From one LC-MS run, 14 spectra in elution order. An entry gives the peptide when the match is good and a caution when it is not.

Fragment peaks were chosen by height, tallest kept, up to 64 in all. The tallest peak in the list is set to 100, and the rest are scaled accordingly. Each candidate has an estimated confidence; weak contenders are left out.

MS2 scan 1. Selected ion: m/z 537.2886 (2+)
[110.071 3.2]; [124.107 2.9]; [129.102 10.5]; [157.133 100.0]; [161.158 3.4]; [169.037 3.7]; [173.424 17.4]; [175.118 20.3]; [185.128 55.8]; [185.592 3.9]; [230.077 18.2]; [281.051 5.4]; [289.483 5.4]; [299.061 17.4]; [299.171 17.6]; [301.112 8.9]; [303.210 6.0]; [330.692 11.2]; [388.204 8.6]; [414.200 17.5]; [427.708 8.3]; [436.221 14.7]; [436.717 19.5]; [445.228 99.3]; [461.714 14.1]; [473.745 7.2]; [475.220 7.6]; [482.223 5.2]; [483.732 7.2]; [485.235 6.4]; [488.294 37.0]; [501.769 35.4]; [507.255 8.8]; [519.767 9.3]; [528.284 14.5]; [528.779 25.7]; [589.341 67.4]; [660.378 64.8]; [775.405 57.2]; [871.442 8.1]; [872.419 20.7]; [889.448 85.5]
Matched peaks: 157.133 is a2; 175.118 is y1; 185.128 is b2; 230.077 is internal-ND; 299.171 is b3; 301.112 is internal-NDA; 330.692 is y6++; 388.204 is y7++; 414.200 is b4; 436.221 is y8-H2O++; 436.717 is y8-NH3++; 445.228 is y8++; 485.235 is b5; 488.294 is y4; 501.769 is y9++; 528.284 is precursor-H2O++; 528.779 is precursor-NH3++; 589.341 is y5; 660.378 is y6; 775.405 is y7; 871.442 is y8-H2O; 872.419 is y8-NH3; 889.448 is y8
Peptide: ALNDATGQKR
Confidence in the match: very strong, 99%
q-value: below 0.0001
Order not fixed by the main ion series: G7-K9

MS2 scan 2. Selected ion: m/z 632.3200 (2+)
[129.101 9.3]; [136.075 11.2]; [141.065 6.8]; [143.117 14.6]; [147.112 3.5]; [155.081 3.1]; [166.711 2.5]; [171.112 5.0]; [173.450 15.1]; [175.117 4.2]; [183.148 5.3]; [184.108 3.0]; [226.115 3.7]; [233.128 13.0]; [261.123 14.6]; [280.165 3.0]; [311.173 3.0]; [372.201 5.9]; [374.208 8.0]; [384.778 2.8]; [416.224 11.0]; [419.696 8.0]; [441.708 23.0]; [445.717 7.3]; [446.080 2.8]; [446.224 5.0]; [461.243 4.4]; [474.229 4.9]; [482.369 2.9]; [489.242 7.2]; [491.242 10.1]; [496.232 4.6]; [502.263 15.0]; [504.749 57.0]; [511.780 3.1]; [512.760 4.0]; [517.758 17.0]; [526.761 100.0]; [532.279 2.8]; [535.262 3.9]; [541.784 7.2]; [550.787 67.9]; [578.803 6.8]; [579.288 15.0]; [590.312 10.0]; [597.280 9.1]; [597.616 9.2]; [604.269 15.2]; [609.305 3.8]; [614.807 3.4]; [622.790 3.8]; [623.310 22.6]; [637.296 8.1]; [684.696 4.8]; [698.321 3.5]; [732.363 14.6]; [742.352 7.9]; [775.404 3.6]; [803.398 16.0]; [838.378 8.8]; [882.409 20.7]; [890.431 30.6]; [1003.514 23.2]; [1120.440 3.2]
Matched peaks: 136.075 is Imm-Y; 175.117 is y1; 233.128 is a2; 261.123 is b2; 374.208 is b3; 445.717 is y8++; 461.243 is b4; 489.242 is y4; 502.263 is y9++; 532.279 is b5; 541.784 is y10-H2O++; 550.787 is y10++; 604.269 is y5; 623.310 is precursor-H2O++; 732.363 is y6; 775.404 is b7; 803.398 is y7; 890.431 is y8; 1003.514 is y9
Peptide: YPLSAKDEQGR
Confidence in the match: very strong, 99%
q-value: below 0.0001
Order not fixed by the main ion series: E8-G10

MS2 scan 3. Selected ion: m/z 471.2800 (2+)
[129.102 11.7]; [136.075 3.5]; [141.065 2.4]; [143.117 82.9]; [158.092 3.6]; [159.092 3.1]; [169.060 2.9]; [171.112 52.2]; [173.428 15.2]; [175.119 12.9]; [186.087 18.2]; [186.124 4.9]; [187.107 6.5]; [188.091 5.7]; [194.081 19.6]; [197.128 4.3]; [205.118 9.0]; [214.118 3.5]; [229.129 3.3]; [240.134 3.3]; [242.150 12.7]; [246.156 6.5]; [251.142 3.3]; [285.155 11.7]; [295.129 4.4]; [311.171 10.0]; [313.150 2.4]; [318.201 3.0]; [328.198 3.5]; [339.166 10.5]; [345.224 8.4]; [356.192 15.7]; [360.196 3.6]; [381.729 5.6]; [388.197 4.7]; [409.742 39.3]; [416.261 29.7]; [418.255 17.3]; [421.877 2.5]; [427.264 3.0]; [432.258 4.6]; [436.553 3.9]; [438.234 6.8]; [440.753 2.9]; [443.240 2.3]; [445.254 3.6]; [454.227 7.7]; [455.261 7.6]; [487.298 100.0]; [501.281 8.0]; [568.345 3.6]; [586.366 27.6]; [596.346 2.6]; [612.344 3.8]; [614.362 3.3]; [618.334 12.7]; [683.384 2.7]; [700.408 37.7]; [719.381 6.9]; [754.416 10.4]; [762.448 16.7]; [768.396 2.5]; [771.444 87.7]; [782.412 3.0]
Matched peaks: 143.117 is a2; 158.092 is y1-NH3; 171.112 is b2; 175.119 is y1; 186.087 is internal-AN; 186.124 is internal-NV-CO; 214.118 is internal-NV; 229.129 is y2-NH3; 242.150 is b3; 246.156 is y2; 285.155 is internal-VAN; 328.198 is y3-NH3; 339.166 is b4-NH3; 345.224 is y3; 356.192 is b4; 416.261 is y4; 427.264 is a5; 438.234 is b5-NH3; 455.261 is b5; 487.298 is y5; 586.366 is y6; 683.384 is y7-NH3; 700.408 is y7; 754.416 is y8-NH3; 771.444 is y8
Peptide: AVANVAAVAR
Confidence in the match: very strong, 99%
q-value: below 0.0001
Order not fixed by the main ion series: A1-V2

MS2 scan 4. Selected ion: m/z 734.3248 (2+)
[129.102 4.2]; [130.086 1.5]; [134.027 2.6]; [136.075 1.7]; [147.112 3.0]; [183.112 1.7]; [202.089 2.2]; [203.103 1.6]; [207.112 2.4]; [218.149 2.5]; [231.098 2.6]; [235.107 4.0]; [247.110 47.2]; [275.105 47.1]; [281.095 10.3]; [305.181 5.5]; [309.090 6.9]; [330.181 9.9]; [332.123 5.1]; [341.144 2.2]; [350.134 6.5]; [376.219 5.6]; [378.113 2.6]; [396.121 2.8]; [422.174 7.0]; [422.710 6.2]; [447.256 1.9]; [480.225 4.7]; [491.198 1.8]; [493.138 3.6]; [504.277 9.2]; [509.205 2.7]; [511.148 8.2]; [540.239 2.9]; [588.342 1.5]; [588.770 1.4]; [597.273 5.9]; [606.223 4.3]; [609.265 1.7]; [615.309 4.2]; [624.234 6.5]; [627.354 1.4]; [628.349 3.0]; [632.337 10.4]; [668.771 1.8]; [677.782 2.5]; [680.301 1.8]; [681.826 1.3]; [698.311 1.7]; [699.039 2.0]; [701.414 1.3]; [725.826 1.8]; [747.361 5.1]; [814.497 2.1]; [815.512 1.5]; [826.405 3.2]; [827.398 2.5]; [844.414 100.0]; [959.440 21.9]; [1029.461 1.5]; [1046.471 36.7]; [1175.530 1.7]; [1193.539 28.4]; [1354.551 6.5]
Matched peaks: 129.102 is y1-H2O; 130.086 is y1-NH3; 147.112 is y1; 207.112 is internal-FS-CO; 218.149 is y2; 235.107 is internal-FS; 247.110 is a2; 275.105 is b2; 281.095 is internal-C[+58.0055]F-CO; 305.181 is y3; 309.090 is internal-C[+58.0055]F; 332.123 is internal-FSD-H2O; 341.144 is internal-PDQ; 350.134 is internal-FSD; 376.219 is y4; 378.113 is internal-C[+58.0055]FS-H2O; 396.121 is internal-C[+58.0055]FS; 422.174 is b3; 422.710 is y9++; 447.256 is y5; 480.225 is y10++; 491.198 is b4-H2O; 504.277 is y6; 509.205 is b4; 511.148 is internal-C[+58.0055]FSD; 540.239 is internal-PDQGAA; 597.273 is y12++; 606.223 is b5-H2O; 615.309 is y7-NH3; 624.234 is b5; 632.337 is y7; 668.771 is y13-H2O++; 677.782 is y13++; 747.361 is y8; 826.405 is y9-H2O; 844.414 is y9; 959.440 is y10; 1046.471 is y11; 1175.530 is y12-H2O; 1193.539 is y12; 1354.551 is y13
Peptide: IC[+58.0055]FSDPDQGAASAK
Confidence in the match: strong, 90%

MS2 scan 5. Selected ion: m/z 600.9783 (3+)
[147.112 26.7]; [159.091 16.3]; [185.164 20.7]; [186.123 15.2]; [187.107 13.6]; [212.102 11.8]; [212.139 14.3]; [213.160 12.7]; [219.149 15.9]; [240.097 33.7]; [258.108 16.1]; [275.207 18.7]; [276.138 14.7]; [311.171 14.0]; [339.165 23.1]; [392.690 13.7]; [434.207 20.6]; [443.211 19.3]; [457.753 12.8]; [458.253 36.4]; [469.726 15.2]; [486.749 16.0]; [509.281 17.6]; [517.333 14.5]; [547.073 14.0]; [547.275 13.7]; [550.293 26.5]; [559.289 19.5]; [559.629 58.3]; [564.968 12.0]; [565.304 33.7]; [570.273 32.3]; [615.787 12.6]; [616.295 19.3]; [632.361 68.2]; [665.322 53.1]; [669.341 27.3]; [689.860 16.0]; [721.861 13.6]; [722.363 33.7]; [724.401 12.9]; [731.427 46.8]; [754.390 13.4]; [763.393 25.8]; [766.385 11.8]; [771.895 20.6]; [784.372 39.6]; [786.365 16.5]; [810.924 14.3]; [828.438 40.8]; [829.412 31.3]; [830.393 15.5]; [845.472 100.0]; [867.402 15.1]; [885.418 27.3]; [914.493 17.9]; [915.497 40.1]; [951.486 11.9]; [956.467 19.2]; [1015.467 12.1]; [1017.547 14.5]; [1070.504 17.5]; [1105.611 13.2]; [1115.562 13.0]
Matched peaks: 147.112 is y1; 212.102 is b3++; 212.139 is b2-CH4SO; 275.207 is y2; 276.138 is b2; 392.690 is b6++; 434.207 is b7-H2O++; 443.211 is b7++; 469.726 is b8-H2O++; 509.281 is y9++; 517.333 is y4; 570.273 is b4; 632.361 is y5; 669.341 is b5; 689.860 is y12++; 731.427 is y6; 754.390 is y13-H2O++; 763.393 is y13++; 784.372 is b6; 828.438 is y7-NH3; 845.472 is y7; 867.402 is b7-H2O; 885.418 is b7; 956.467 is b8; 1017.547 is y9; 1070.504 is b9; 1115.562 is y10-NH3
Peptide: M[Oxidation]KFFVDTANVDEIKK
Confidence in the match: strong, 95%
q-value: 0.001
Order not fixed by the main ion series: M1-K2, E12-I13

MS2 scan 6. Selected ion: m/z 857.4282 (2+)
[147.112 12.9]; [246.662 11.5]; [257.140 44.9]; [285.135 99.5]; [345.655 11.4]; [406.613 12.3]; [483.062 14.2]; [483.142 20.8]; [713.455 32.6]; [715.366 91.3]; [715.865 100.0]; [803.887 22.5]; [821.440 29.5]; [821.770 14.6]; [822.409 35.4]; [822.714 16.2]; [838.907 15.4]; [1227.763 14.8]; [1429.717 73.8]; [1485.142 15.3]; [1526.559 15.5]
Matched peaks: 147.112 is y1; 257.140 is a2; 285.135 is b2; 713.455 is y6; 715.366 is y12++; 715.865 is y12++ isotope; 1429.717 is y12
Peptide: HFPPYDEDPKELVK
Confidence in the match: weak, 60%

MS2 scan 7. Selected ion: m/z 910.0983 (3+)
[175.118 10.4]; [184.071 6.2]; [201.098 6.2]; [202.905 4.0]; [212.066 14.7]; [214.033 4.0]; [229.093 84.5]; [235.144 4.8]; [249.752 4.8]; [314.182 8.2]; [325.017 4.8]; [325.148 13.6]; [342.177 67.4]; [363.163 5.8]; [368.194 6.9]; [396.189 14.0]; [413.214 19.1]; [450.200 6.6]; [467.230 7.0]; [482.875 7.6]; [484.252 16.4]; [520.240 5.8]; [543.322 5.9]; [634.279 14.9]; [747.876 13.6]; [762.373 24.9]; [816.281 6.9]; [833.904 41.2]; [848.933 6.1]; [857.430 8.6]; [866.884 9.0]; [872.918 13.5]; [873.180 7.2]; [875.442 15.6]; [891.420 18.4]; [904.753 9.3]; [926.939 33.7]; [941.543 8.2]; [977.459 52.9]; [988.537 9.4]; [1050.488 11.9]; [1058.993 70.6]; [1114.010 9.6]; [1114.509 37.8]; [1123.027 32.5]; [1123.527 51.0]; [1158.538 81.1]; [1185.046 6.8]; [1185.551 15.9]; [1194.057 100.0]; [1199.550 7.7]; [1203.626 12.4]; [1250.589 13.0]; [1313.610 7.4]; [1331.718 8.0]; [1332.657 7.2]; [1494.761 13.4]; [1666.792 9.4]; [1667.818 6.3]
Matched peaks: 175.118 is y1; 201.098 is a2; 212.066 is b2-NH3; 229.093 is b2; 314.182 is a3; 325.148 is b3-NH3; 342.177 is b3; 363.163 is internal-AQY; 396.189 is b4-NH3; 413.214 is b4; 467.230 is b5-NH3; 484.252 is b5; 520.240 is y4; 634.279 is y5; 747.876 is y12++; 762.373 is y6; 833.904 is y14++; 891.420 is y15++; 926.939 is y16++; 977.459 is y17++; 988.537 is y8; 1050.488 is y18-NH3++; 1058.993 is y18++; 1114.010 is y19-H2O++; 1114.509 is y19-NH3++; 1123.027 is y19++; 1123.527 is y19++ isotope; 1158.538 is y20++; 1185.046 is y21-H2O++; 1185.551 is y21-NH3++; 1194.057 is y21++; 1203.626 is y10; 1250.589 is y22++; 1494.761 is y12; 1666.792 is y14
Peptide: NNIAAQYTADGDYQSQLIKNETDR
Confidence in the match: very strong, 99%
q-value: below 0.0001
Order not fixed by the main ion series: G11-D12, Y13-Q14, S15-Q16, E21-D23

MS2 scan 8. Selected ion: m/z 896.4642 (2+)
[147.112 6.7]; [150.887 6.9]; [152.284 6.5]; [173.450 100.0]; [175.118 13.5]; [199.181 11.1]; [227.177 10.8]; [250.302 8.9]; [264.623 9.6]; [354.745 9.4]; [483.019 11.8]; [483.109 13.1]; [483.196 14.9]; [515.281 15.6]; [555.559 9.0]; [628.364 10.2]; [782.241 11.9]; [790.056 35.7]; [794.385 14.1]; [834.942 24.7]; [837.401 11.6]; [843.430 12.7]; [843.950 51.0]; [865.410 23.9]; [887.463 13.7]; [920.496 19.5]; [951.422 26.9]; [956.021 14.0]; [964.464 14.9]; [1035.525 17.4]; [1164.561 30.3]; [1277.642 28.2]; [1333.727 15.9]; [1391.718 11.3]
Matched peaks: 175.118 is y1; 515.281 is b5; 628.364 is b6; 794.385 is y8; 843.950 is y17-H2O++; 865.410 is y9; 887.463 is precursor-H2O++; 1035.525 is y11; 1164.561 is y12; 1277.642 is y13
Peptide: SGKEIIEAVAAGYEAGAR
Confidence in the match: strong, 90%
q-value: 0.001
Order not fixed by the main ion series: S1-I5, A8-V9, A11-A17

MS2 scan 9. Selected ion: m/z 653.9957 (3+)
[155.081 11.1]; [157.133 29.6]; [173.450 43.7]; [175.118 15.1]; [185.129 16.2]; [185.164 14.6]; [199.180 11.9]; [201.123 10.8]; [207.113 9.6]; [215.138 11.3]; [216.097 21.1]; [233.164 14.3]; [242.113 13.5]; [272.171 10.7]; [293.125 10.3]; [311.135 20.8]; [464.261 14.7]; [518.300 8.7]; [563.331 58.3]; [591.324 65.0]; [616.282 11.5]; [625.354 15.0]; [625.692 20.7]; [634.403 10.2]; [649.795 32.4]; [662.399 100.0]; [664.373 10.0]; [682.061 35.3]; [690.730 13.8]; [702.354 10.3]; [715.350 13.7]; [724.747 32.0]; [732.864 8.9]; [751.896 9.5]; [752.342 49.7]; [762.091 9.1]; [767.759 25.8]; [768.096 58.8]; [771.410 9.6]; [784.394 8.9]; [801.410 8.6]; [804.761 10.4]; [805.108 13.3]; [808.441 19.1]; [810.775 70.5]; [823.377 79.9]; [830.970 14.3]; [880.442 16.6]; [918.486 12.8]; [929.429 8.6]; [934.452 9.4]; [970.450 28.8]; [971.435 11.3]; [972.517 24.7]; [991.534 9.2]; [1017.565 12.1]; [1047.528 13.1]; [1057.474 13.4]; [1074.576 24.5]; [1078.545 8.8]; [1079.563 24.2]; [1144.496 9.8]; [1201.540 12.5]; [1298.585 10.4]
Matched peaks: 175.118 is y1; 242.113 is internal-PGS; 464.261 is b4; 563.331 is b5; 591.324 is y5; 634.403 is a6; 649.795 is y12++; 662.399 is b6; 752.342 is y6; 823.377 is y7; 970.450 is y8; 972.517 is b10-H2O; 1057.474 is y9; 1201.540 is y11; 1298.585 is y12
Peptide: HNVLVVPGSSFAC[+58.0055]PGYVR
Confidence in the match: strong, 90%

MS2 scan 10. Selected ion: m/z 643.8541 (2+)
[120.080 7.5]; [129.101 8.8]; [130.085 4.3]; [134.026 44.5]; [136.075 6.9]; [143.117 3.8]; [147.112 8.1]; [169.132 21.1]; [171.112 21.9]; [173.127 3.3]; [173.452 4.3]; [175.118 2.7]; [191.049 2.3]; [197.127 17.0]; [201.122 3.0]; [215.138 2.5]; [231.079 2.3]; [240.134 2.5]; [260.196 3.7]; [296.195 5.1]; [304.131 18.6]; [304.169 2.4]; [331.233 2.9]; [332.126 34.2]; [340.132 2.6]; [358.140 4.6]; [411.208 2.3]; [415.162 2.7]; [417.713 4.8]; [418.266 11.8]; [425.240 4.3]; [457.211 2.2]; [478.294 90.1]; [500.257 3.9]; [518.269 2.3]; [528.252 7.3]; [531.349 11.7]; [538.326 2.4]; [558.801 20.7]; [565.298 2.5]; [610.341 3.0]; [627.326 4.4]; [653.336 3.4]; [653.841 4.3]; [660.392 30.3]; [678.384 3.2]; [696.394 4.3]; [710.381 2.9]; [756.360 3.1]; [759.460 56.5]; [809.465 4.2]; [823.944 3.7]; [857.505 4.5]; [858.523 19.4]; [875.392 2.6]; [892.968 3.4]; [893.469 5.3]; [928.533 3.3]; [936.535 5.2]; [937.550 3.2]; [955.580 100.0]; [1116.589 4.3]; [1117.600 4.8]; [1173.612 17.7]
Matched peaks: 129.101 is y1-H2O; 130.085 is y1-NH3; 143.117 is a2; 147.112 is y1; 169.132 is internal-PV-CO; 171.112 is b2; 173.127 is internal-IS-CO; 197.127 is internal-PV; 201.122 is internal-IS; 260.196 is y2; 296.195 is internal-PVV; 304.131 is a3; 331.233 is y3; 332.126 is b3; 358.140 is internal-C[+58.0055]PV; 415.162 is internal-GC[+58.0055]PV; 418.266 is y4; 425.240 is internal-PVVE; 457.211 is internal-C[+58.0055]PVV; 478.294 is y9++; 528.252 is b5; 531.349 is y5; 538.326 is internal-PVVEI; 558.801 is y10++; 660.392 is y6; 756.360 is b7; 759.460 is y7; 858.523 is y8; 955.580 is y9; 1116.589 is y10; 1117.600 is y10 isotope; 1173.612 is y11
Peptide: LGC[+58.0055]PVVEISALK
Confidence in the match: strong, 90%

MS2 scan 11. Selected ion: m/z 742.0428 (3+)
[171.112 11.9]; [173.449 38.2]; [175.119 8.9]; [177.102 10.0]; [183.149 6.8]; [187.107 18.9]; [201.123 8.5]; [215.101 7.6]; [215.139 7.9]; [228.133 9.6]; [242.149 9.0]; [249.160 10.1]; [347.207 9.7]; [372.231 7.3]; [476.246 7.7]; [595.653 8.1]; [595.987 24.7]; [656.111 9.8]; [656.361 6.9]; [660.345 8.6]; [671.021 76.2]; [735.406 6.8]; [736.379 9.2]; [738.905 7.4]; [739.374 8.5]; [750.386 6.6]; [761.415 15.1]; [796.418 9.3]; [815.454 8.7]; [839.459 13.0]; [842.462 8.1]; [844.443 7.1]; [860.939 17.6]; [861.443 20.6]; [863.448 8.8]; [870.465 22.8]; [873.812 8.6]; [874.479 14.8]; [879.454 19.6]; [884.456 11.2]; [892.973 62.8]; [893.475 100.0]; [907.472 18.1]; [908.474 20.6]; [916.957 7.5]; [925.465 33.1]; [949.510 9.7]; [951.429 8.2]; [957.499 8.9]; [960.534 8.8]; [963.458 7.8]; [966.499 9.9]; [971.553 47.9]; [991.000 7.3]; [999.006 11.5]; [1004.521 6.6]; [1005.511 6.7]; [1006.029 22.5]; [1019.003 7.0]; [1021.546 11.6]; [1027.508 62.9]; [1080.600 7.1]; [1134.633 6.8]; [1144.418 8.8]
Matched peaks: 171.112 is b2; 228.133 is b3; 476.246 is y5; 738.905 is y14++; 761.415 is y8; 796.418 is y15++; 860.939 is y16++; 861.443 is y16++ isotope; 916.957 is y17-NH3++; 925.465 is y17++; 971.553 is y10; 999.006 is y18++; 1019.003 is y19-NH3++; 1027.508 is y19++
Peptide: GLGFEEDEFTKPITALSGGQK
Confidence in the match: strong, 90%
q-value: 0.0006
Order not fixed by the main ion series: G1-L2, E8-K11, P12-I13, T14-L16, S17-K21

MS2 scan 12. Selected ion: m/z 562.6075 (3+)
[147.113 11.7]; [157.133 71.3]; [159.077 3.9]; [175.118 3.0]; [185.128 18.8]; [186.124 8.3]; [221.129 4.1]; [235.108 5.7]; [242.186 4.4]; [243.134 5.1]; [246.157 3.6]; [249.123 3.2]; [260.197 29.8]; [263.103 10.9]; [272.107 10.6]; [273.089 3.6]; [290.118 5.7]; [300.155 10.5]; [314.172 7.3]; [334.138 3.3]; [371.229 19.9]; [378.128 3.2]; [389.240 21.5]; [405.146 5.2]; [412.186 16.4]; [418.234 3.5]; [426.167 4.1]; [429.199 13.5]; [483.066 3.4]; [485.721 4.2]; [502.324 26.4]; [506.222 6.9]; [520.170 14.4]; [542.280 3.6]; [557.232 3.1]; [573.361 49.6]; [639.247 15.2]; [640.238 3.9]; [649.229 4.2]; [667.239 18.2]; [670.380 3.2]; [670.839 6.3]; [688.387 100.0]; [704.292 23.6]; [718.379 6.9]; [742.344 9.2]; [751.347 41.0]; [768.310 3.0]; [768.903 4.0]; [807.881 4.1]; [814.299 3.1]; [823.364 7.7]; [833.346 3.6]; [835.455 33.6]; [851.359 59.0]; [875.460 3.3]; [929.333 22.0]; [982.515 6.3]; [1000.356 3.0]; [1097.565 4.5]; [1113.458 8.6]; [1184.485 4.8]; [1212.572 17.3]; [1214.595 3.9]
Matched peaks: 147.113 is y1; 157.133 is a2; 185.128 is b2; 235.108 is internal-DF-CO; 242.186 is y2-H2O; 243.134 is internal-IE; 260.197 is y2; 263.103 is internal-DF; 290.118 is internal-C[+58.0055]K; 300.155 is internal-DAI; 314.172 is internal-AIE; 334.138 is internal-FDA; 371.229 is y3-H2O; 378.128 is internal-DDF; 389.240 is y3; 405.146 is internal-C[+58.0055]KD; 418.234 is y7++; 429.199 is internal-DAIE; 502.324 is y4; 506.222 is internal-KDDF; 520.170 is internal-C[+58.0055]KDD; 557.232 is b9++; 573.361 is y5; 670.380 is y6-H2O; 670.839 is y11++; 688.387 is y6; 704.292 is b6; 742.344 is y12-H2O++; 751.347 is y12++; 807.881 is y13++; 823.364 is a7; 833.346 is b7-H2O; 835.455 is y7; 851.359 is b7; 982.515 is y8; 1113.458 is b9; 1184.485 is b10; 1212.572 is y10
Peptide: AIC[+58.0055]KDDFFDAIELK
Confidence in the match: strong, 90%

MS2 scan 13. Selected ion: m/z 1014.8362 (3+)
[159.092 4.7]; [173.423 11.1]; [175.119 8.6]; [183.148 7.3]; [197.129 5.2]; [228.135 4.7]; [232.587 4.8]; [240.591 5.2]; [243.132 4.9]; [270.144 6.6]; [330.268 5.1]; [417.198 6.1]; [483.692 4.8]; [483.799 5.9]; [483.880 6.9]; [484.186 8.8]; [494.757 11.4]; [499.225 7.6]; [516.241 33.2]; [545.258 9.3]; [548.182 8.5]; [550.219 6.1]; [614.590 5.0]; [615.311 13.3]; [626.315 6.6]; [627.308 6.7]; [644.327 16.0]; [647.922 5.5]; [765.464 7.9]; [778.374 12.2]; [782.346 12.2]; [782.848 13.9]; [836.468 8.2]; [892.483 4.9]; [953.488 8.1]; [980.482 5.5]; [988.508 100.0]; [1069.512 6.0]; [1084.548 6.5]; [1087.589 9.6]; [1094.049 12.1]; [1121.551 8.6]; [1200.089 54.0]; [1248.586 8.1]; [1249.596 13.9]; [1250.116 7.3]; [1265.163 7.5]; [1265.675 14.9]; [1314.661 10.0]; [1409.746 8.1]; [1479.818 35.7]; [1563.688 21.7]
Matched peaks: 175.119 is y1; 197.129 is internal-VP; 228.135 is internal-QV; 243.132 is internal-LE; 270.144 is b3-H2O; 417.198 is b4; 494.757 is y8++; 516.241 is y4; 545.258 is b5; 615.311 is y5; 626.315 is b6-H2O; 644.327 is b6; 778.374 is y6; 782.346 is y13++; 782.848 is y13++ isotope; 988.508 is y8; 1087.589 is y9; 1094.049 is y19++; 1200.089 is y21++; 1248.586 is y10; 1479.818 is b14; 1563.688 is y13
Peptide: SSLEQVPDGRLILAPGC[+58.0055]C[+58.0055]VPLYVPEDR
Confidence in the match: strong, 90%

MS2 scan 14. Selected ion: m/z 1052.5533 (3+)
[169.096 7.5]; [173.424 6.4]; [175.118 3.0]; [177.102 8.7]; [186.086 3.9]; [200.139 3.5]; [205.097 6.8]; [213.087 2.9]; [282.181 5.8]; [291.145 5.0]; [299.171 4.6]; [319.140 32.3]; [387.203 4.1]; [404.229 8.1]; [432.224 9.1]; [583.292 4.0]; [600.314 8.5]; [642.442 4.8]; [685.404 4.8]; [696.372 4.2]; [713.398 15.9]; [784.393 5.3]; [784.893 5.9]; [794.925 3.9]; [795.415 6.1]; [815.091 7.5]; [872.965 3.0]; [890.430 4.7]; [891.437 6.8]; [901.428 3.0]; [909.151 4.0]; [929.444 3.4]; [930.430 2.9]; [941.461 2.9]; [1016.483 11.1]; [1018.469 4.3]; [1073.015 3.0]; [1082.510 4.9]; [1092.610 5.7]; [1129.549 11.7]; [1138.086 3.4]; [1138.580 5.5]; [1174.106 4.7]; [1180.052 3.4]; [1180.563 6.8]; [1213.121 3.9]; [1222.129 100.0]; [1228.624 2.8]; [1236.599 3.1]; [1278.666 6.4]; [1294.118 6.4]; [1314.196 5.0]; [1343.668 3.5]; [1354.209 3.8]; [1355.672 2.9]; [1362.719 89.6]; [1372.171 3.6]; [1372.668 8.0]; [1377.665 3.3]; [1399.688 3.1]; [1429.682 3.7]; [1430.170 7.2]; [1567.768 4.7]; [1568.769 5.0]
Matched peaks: 169.096 is internal-PA; 175.118 is y1; 177.102 is a2; 205.097 is b2; 282.181 is internal-LPA; 291.145 is a3; 319.140 is b3; 404.229 is a4; 432.224 is b4; 583.292 is b6-NH3; 600.314 is b6; 642.442 is y5; 685.404 is a7; 696.372 is b7-NH3; 713.398 is b7; 794.925 is y14++; 872.965 is y16++; 1092.610 is y9; 1138.086 is y22++; 1138.580 is y22++ isotope; 1213.121 is y24-H2O++; 1222.129 is y24++; 1278.666 is y25++; 1314.196 is y26++; 1354.209 is y27-NH3++; 1362.719 is y27++
Peptide: GFNLPAIPAGSVSAEGVPLGNDFTSDVLVRR
Confidence in the match: strong, 90%
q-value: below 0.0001
Order not fixed by the main ion series: G1-F2, P8-A9, G10-E15, G16-V17, P18-D22, F23-D26, V27-R30

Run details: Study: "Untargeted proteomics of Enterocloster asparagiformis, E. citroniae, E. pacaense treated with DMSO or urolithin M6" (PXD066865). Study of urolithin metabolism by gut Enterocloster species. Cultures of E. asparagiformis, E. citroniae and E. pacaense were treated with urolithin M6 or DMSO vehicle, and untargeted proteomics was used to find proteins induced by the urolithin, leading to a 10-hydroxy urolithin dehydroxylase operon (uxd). Sample conditions: material: cell lysate; treatment: vehicle (DMSO); time: 4 h. Digestion: trypsin. The spectra were recorded on Orbitrap Fusion.